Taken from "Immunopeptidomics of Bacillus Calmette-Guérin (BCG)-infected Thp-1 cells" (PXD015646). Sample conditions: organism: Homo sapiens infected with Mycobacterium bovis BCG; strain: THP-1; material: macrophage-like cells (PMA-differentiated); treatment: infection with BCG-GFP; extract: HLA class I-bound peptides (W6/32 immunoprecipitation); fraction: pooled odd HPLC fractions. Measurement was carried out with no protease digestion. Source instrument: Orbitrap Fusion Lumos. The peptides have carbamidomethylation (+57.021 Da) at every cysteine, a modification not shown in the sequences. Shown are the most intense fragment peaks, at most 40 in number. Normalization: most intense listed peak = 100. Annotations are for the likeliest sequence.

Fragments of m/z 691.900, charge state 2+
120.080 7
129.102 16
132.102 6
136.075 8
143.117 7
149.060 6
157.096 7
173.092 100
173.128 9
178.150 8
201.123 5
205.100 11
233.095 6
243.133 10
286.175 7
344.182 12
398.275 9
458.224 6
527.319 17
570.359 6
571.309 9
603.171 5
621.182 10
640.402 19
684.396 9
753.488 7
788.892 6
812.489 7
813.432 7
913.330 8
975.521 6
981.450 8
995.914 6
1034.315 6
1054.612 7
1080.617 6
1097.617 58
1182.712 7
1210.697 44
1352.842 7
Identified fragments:
- 173.092: y2 +PG
- 286.175: y3 +L
- 570.359: y6 +GKV
- 812.489: y8 +LE
- 1054.612: y10 +EL
- 458.224: b5
- 571.309: b6 +L
- 684.396: b7 +L
- 813.432: b8 +E
- 1097.617: b11 +GKV
- 1210.697: b12 +L
- 1182.712: a12
- 173.128: SL-CO internal
- 201.123: SL internal
- 243.133: LE internal
- 398.275: GKVL internal
Top candidate: GASLELLEGKVLPG
Posterior probability: 99%
Modified residues: none; Calculated monoisotopic mass: 1381.7817 Da; Source protein: Phosphoglycerate kinase 1 (PGK1, P00558); Protein positions: 397-410; Measured neutral mass: 1381.785 Da; Order not shown by the fragments: G1-L4, G9-V11, P13-G14